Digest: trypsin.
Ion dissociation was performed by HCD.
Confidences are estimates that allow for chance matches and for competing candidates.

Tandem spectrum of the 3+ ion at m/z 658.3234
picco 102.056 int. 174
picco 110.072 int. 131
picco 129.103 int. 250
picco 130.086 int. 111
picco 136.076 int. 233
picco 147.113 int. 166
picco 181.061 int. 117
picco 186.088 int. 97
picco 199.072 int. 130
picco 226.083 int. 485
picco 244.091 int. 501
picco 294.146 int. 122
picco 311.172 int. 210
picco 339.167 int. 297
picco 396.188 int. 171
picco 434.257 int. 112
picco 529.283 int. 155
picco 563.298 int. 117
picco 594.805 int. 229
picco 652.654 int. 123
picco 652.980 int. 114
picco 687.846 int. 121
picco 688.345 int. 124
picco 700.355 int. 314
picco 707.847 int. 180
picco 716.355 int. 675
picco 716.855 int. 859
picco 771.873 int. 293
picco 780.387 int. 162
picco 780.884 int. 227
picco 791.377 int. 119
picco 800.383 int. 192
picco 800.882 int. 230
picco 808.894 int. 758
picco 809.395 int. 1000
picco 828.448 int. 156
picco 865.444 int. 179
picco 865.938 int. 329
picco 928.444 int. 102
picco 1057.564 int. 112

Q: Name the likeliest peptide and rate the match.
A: ENLGQGWMTQKHERMK
Conf.: almost certain

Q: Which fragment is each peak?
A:
102.056  a1
110.072  H immonium
129.103  y1-H2O
130.086  y1-NH3
147.113  y1
186.088  int. GQ
226.083  b2-H2O
244.091  b2
339.167  b3-H2O
396.188  b4-H2O
434.257  y3
529.283  y8²⁺
563.298  y4
594.805  y9²⁺
652.654  p-NH3³⁺
687.846  y10²⁺
688.345  y10²⁺+i
700.355  y5
707.847  y11-NH3²⁺
716.355  y11²⁺
716.855  y11²⁺+i
771.873  y12-NH3²⁺
780.387  y12²⁺
780.884  y12²⁺+i
800.383  y13-NH3²⁺
800.882  y13-NH3²⁺+i
808.894  y13²⁺
809.395  y13²⁺+i
828.448  y6
865.444  y14²⁺
865.938  y14²⁺+i
1057.564  y8